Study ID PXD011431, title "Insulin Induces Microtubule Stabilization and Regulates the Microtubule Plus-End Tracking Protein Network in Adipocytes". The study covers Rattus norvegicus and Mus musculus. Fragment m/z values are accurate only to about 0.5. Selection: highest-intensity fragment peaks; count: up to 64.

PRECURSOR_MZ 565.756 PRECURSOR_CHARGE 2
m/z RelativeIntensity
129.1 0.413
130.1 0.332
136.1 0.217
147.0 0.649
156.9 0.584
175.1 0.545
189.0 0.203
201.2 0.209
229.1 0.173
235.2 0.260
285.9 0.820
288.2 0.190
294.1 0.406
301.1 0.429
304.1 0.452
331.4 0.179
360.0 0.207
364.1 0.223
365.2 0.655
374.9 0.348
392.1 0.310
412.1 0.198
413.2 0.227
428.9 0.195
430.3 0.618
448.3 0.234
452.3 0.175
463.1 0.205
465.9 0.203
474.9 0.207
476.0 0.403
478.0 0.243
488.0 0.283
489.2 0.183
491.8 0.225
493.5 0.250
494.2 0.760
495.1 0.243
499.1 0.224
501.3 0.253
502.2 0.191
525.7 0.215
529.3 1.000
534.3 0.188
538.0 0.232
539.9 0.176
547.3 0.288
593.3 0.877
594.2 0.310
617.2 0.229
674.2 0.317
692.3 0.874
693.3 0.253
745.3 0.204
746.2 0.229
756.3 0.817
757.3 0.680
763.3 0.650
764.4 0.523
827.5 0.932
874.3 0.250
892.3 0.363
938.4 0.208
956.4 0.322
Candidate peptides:
- SSEAYVEAM[Oxidation]K (firm)
Modified residues: oxidation on M9
Residues whose order the peaks leave open: M9-K10
Ion assignments: 129.1 [y1-H2O], 136.1 [immonium Y], 147.0 [y1 or a2], 156.9 [b2-H2O], 175.1 [b2], 294.1 [y2], 304.1 [b3], 365.2 [y3], 494.2 [y4], 495.1 [y4 M+1], 538.0 [b5], 593.3 [y5], 594.2 [y5 M+1], 756.3 [y6], 827.5 [y7], 938.4 [y8-H2O], 956.4 [y8]